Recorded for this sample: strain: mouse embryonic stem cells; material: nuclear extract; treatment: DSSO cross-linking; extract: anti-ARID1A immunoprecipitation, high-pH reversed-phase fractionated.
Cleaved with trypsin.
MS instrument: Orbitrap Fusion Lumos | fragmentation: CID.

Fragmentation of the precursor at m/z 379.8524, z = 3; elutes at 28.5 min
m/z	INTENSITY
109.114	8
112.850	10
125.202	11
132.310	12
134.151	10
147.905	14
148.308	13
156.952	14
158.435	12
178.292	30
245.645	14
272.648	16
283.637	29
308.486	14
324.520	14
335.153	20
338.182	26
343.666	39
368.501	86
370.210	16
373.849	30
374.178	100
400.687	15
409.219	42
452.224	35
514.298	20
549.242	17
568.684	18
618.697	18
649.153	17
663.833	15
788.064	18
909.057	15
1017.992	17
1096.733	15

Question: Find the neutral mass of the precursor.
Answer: From (m/z − 1.00728) × 3 we get 1136.535 Da.

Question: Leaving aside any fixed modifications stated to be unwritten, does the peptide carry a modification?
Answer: No modifications to list.

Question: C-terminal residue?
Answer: That is arginine (R).

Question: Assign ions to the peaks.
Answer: [(452.224, "y3"), (283.637, "y4 2+"), (338.182, "b3"), (409.219, "b4"), (343.666, "b6 2+"), (400.687, "b7 2+"), (549.242, "y4-NH3"), (335.153, "b6-NH3 2+"), (373.849, "precursor-H2O 3+"), (374.178, "precursor-NH3 3+")]

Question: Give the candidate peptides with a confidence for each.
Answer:
1) SHLAYNNYR	high